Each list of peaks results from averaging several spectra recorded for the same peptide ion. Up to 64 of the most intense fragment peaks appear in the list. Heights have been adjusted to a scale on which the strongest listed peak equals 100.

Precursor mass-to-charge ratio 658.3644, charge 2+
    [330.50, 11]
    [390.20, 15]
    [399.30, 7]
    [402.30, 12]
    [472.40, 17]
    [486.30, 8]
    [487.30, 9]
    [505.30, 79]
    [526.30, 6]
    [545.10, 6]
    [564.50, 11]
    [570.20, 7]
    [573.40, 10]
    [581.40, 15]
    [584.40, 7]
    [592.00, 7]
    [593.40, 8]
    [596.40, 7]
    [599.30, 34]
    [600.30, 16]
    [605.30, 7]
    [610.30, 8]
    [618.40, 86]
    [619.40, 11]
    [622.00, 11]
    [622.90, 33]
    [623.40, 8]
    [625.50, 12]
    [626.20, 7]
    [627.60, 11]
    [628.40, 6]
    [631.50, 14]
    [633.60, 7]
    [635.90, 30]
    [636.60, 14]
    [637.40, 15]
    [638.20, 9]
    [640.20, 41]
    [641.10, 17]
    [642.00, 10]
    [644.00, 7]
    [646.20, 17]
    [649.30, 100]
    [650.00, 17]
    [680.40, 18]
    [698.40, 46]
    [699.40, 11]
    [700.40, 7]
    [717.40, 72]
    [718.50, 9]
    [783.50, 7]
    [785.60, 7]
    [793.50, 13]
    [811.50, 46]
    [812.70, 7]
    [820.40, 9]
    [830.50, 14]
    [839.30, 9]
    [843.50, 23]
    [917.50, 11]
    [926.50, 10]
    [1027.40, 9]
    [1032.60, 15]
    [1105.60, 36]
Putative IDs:
  GLLDSLVIDTNR [almost certain]
PTMs: none
Formula: C56H98N16O20
Matched intensity: 54%
Protein match: TBC domain-containing protein C215.01 (SPBC215.01, O43048)
Residues: 751-762
Protein's organism: Schizosaccharomyces pombe
Order not fixed by the main ion series: G1-L2, T10-R12
Explained peaks:
    [330.50, 11] ?
    [390.20, 15] y3
    [399.30, 7] b4
    [402.30, 12] ?
    [472.40, 17] ?
    [486.30, 8] b5
    [487.30, 9] ?
    [505.30, 79] y4
    [526.30, 6] ?
    [545.10, 6] ?
    [564.50, 11] ?
    [570.20, 7] ?
    [573.40, 10] y10²⁺
    [581.40, 15] b6-H2O
    [584.40, 7] ?
    [592.00, 7] ?
    [593.40, 8] ?
    [596.40, 7] ?
    [599.30, 34] b6
    [600.30, 16] ?
    [605.30, 7] ?
    [610.30, 8] ?
    [618.40, 86] y5
    [619.40, 11] y5 iso1
    [622.00, 11] ?
    [622.90, 33] ?
    [623.40, 8] ?
    [625.50, 12] ?
    [626.20, 7] ?
    [627.60, 11] ?
    [628.40, 6] ?
    [631.50, 14] ?
    [633.60, 7] ?
    [635.90, 30] ?
    [636.60, 14] ?
    [637.40, 15] ?
    [638.20, 9] ?
    [640.20, 41] ?
    [641.10, 17] ?
    [642.00, 10] ?
    [644.00, 7] ?
    [646.20, 17] ?
    [649.30, 100] precursor-H2O²⁺
    [650.00, 17] ?
    [680.40, 18] b7-H2O
    [698.40, 46] b7
    [699.40, 11] ?
    [700.40, 7] ?
    [717.40, 72] y6
    [718.50, 9] y6 iso1
    [783.50, 7] a8
    [785.60, 7] ?
    [793.50, 13] b8-H2O
    [811.50, 46] b8
    [812.70, 7] ?
    [820.40, 9] ?
    [830.50, 14] y7
    [839.30, 9] ?
    [843.50, 23] ?
    [917.50, 11] y8
    [926.50, 10] b9
    [1027.40, 9] ?
    [1032.60, 15] y9
    [1105.60, 36] ?

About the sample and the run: Origin (species): Schizosaccharomyces pombe. For these spectra the fragmentation method was CID. Fragments were measured at unit resolution, so match them within 0.5 m/z.